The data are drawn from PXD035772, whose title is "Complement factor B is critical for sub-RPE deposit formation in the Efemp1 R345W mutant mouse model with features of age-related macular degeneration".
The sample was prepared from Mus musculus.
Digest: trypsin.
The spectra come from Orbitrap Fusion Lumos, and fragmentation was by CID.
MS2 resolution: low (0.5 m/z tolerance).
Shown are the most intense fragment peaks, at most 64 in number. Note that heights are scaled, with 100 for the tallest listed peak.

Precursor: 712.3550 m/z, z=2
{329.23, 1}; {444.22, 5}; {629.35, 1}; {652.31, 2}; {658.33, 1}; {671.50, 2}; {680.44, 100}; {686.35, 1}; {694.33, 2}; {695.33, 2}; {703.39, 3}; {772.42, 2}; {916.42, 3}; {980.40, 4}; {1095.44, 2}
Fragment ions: 329.23 is b1 | 444.22 is b2 | 652.31 is y5 | 703.39 is p-H2O(2+) | 772.42 is b6 | 980.40 is y9 | 1095.44 is y10
Rank 1: (tmt)-VDAGAETM(ox)TQR
Chance of being right: 0.85
Could also be: another sequence or form (prob. 0.15)
Theoretical neutral mass: 1422.6976 Da
Matched intensity: 14%
Protein: Adenylate kinase isoenzyme 1 (Ak1, Q9R0Y5)
Location: 118-128
Cleavage: one end was not made by the enzyme
Order not shown by the fragments: A3-E6, T7-R11